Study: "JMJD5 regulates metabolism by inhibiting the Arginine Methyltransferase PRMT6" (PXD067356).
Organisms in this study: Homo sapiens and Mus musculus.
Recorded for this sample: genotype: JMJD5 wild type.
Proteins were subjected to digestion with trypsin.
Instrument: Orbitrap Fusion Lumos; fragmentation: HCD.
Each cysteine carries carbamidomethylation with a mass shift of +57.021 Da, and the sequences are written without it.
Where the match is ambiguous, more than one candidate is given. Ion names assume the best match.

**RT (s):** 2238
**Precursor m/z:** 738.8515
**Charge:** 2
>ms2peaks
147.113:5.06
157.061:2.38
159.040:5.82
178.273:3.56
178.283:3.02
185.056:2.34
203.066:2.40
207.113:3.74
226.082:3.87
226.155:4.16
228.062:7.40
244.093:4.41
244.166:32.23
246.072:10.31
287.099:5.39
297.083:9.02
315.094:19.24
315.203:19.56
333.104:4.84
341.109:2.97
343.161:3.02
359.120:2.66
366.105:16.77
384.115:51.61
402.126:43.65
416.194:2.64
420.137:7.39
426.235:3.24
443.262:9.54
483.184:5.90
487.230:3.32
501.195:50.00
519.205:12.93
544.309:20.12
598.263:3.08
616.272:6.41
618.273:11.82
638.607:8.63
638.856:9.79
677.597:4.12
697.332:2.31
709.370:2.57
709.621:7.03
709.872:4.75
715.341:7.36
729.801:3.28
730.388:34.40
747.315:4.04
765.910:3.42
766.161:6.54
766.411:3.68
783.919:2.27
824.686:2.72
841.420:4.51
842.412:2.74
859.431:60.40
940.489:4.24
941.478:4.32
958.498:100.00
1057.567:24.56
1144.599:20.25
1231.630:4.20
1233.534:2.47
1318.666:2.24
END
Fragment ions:
- 147.113: y(1) +K
- 244.166: y(2) +P
- 315.203: y(3) +A
- 443.262: y(4) +Q
- 544.309: y(5) +T
- 730.388: y(6) +W
- 859.431: y(7) +E
- 958.498: y(8) +V
- 1057.567: y(9) +V
- 1144.599: y(10) +S
- 1231.630: y(11) +S
- 1318.666: y(12) +S
- 159.040: b(1) +[Carbamyl]-D
- 246.072: b(2) +S
- 333.104: b(3) +S
- 420.137: b(4) +S
- 519.205: b(5) +V
- 618.273: b(6) +V
- 747.315: b(7) +E
- 1233.534: b(11)
- 226.155: y(2)-H2O
- 426.235: y(4)-NH3
- 841.420: y(7)-H2O
- 842.412: y(7)-NH3
- 940.489: y(8)-H2O
- 941.478: y(8)-NH3
- 228.062: b(2)-H2O
- 315.094: b(3)-H2O
- 402.126: b(4)-H2O
- 501.195: b(5)-H2O
- 416.194: int WTQ
- 487.230: int WTQA
Interpretation: [Carbamyl]-DSSSVVEWTQAPK
Confidence: fairly high, 90%
Other contenders: nothing close
Mass error: -0.5 ppm
Stretches of unproven order: none